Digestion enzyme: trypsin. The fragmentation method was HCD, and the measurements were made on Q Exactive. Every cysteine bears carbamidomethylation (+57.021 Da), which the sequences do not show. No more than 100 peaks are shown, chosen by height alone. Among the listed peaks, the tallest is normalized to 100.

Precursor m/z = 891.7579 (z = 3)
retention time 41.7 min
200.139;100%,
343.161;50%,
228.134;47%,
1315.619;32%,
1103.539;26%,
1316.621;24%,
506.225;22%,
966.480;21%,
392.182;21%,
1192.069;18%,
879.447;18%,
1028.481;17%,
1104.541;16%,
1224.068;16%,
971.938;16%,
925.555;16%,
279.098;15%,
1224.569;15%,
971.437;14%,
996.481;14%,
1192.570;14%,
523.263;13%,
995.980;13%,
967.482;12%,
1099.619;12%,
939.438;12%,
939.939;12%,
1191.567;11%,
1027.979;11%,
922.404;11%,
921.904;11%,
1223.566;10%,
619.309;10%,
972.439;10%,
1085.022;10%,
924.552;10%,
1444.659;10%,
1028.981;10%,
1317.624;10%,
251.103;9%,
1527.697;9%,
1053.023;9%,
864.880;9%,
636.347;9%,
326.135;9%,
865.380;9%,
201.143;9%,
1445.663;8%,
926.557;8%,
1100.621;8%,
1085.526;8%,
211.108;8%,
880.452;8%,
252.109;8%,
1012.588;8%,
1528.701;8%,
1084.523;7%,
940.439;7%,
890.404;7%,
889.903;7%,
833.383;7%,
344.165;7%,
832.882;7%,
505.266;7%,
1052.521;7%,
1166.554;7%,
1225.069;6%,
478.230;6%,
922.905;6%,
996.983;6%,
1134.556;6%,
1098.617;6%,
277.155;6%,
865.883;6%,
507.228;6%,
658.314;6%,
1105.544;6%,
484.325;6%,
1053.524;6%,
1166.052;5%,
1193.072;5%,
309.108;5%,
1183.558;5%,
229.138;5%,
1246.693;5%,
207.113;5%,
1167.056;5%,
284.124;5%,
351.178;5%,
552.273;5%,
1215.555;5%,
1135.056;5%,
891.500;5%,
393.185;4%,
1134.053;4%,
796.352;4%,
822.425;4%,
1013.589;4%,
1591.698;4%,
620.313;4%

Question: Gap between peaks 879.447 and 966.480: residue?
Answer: Gap of 87.033 observed, consistent with residue mass 87.032 for serine (S).

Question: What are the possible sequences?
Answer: NIDYLIVNHM(ox)EPDHSGWISNFR (confident)

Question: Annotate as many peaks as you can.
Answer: 200.139 (a2), 201.143 (a2 isotope), 211.108 (b2-NH3), 228.134 (b2), 229.138 (b2 isotope), 251.103 (internal-DY-CO), 252.109 (internal-NH), 277.155 (internal-YL), 279.098 (internal-DY), 326.135 (b3-NH3), 343.161 (b3), 344.165 (b3 isotope), 351.178 (internal-VNH), 392.182 (internal-IDY), 393.185 (internal-IDY isotope), 478.230 (a4), 505.266 (internal-IDYL), 506.225 (b4), 507.228 (b4 isotope), 523.263 (y4), 552.273 (y9 2+), 619.309 (b5), 620.313 (b5 isotope), 636.347 (y5), 658.314 (y11 2+), 796.352 (y13 2+), 822.425 (y6), 832.882 (y14-CH4SO 2+), 833.383 (y14-CH4SO 2+ isotope), 864.880 (y14 2+), 865.380 (y14 2+ isotope), 865.883 (y14 2+ 2nd isotope), 879.447 (y7), 880.452 (y7 isotope), 889.903 (y15-CH4SO 2+), 890.404 (y15-CH4SO 2+ isotope), 921.904 (y15 2+), 922.404 (y15 2+ isotope), 922.905 (y15 2+ 2nd isotope), 939.438 (y16-CH4SO 2+), 939.939 (y16-CH4SO 2+ isotope), 940.439 (y16-CH4SO 2+ 2nd isotope), 966.480 (y8), 967.482 (y8 isotope), 971.437 (y16 2+), 971.938 (y16 2+ isotope), 972.439 (y16 2+ 2nd isotope), 995.980 (y17-CH4SO 2+), 996.481 (y17-CH4SO 2+ isotope), 996.983 (y17-CH4SO 2+ 2nd isotope), 1027.979 (y17 2+), 1028.481 (y17 2+ isotope), 1028.981 (y17 2+ 2nd isotope), 1052.521 (y18-CH4SO 2+), 1053.023 (y18-CH4SO 2+ isotope), 1053.524 (y18-CH4SO 2+ 2nd isotope), 1084.523 (y18 2+), 1085.022 (y18 2+ isotope), 1085.526 (y18 2+ 2nd isotope), 1103.539 (y9), 1104.541 (y9 isotope), 1105.544 (y9 2nd isotope), 1134.053 (y19-CH4SO 2+), 1134.556 (y19-CH4SO 2+ isotope), 1135.056 (y19-CH4SO 2+ 2nd isotope), 1166.052 (y19 2+), 1166.554 (y19 2+ isotope), 1167.056 (y19 2+ 2nd isotope), 1191.567 (y20-CH4SO 2+), 1192.069 (y20-CH4SO 2+ isotope), 1192.570 (y20-CH4SO 2+ 2nd isotope), 1193.072 (y20-CH4SO 2+ 3rd isotope), 1223.566 (y20 2+), 1224.068 (y20 2+ isotope), 1224.569 (y20 2+ 2nd isotope), 1225.069 (y20 2+ 3rd isotope), 1315.619 (y11), 1316.621 (y11 isotope), 1317.624 (y11 2nd isotope), 1444.659 (y12), 1445.663 (y12 isotope), 1527.697 (y13-CH4SO), 1528.701 (y13-CH4SO isotope), 1591.698 (y13)

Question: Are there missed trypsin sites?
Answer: None present.

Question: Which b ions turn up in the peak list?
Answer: b2, b3, b4 and b5.

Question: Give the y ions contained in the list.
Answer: y4, y5, y6, y7, y8, y9, y11, y12, y13, y14, y15, y16, y17, y18, y19 and y20.

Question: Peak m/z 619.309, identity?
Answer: The ion b5 gives the peak at m/z 619.309; it corresponds to the first 5 residues (NIDYL), charge 1+.